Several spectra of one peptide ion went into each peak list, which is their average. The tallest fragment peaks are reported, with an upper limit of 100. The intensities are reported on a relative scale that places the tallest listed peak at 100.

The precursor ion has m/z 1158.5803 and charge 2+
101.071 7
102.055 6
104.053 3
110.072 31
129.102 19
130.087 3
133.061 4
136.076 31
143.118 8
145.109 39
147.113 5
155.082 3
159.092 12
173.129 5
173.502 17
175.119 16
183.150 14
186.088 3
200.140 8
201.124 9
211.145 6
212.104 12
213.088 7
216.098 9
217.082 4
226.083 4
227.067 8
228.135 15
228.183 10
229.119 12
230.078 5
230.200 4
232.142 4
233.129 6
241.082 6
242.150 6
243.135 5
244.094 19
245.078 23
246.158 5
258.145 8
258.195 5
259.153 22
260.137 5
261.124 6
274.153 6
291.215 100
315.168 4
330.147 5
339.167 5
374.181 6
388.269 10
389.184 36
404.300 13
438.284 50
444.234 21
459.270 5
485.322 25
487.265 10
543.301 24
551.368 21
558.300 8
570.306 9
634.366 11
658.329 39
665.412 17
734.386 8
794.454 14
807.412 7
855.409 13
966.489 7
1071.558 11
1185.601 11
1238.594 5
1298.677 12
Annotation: y1 291.215; y2 438.284; y3 551.368; y4 665.412; y5 794.454; y7 1071.558; y8 1185.601; y9 1298.677; b1 259.153; b3 444.234; b4 543.301; b5 658.329; b7-CH4SO 855.409; Q immonium 101.071; E immonium 102.055; M immonium 104.053; Y immonium 136.076; tag ion 145.109
Possible peptides:
1) [iTRAQ4plex]-NQGVDM[Oxidation]NVLNNYENLFK[iTRAQ4plex] | very high, 99%
Monoisotopic mass: 2315.1460 Da
Cleavages seen: 12 of 16
Protein match: Merozoite surface protein 9 (MSP9, Q8I5D2)
Position in protein: 29-45
Taxon: Plasmodium falciparum

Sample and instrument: Sample: Plasmodium falciparum. MS/MS fragmentation: HCD.